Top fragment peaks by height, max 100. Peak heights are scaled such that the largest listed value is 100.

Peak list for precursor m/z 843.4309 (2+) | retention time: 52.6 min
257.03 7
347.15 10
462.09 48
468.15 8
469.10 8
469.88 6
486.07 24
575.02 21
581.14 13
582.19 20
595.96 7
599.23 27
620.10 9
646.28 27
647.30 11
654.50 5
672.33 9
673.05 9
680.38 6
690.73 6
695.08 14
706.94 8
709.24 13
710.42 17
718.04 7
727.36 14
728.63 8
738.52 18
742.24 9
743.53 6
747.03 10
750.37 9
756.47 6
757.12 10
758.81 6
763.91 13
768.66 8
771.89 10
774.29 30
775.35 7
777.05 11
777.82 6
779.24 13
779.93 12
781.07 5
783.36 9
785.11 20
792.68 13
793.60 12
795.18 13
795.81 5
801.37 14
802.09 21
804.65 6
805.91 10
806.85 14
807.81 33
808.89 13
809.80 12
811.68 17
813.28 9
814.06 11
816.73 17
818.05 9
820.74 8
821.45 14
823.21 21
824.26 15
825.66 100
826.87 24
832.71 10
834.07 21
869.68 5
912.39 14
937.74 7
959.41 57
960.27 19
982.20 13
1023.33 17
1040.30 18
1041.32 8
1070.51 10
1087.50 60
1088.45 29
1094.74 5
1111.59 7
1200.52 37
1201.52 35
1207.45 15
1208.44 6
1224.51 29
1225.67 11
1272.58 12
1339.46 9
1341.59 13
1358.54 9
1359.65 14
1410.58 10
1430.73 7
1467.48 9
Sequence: AGQASAIQNAQALDATR
Match confidence: confident
PTMs: none | Formula: C68H116N24O26 | Calculated monoisotopic mass: 1684.8493 Da | Precursor mass error: -1.2 ppm | Cleavages seen: 12 of 16 | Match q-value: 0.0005 | Protein match: Cuticle protein (PIBRA_LOCUS6965, A0A9P0XD05) | Precursor neutral mass: 1684.847 Da
Labelled peaks:
347.15,y3
462.09,y4
646.28,y6
774.29,y7
959.41,y9
1087.50,y10
1200.52,y11
1358.54,y13
807.81,y16 2+
257.03,b3
486.07,b6
599.23,b7
727.36,b8
912.39,b10
1040.30,b11
1111.59,b12
1224.51,b13
1339.46,b14
1410.58,b15
1341.59,y13-NH3
468.15,b6-H2O
469.10,b6-NH3
581.14,b7-H2O
582.19,b7-NH3
709.24,b8-H2O
823.21,b9-H2O
1023.33,b11-NH3
1207.45,b13-NH3
813.28,a9
647.30,y6 isotope
775.35,y7 isotope
960.27,y9 isotope
1041.32,b11 isotope
1088.45,y10 isotope
1201.52,y11 isotope
1208.44,b13-NH3 isotope
1225.67,b13 isotope

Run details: The sample was taken from Pieris rapae rapae. The study characterizes the sperm proteome of the Cabbage White butterfly, comparing fertilizing eupyrene sperm with anucleate apyrene sperm. Sperm morphs were separated by panning from wild-caught adult males, pooled three males per biological replicate (six per morph), and analyzed label-free with technical replicates. Conditions of this sample: health: wild-caught adult male. The protease here was trypsin. Acquisition details: instrument Orbitrap Fusion Lumos, fragmentation CID. MS2 resolution: low (0.5 m/z tolerance).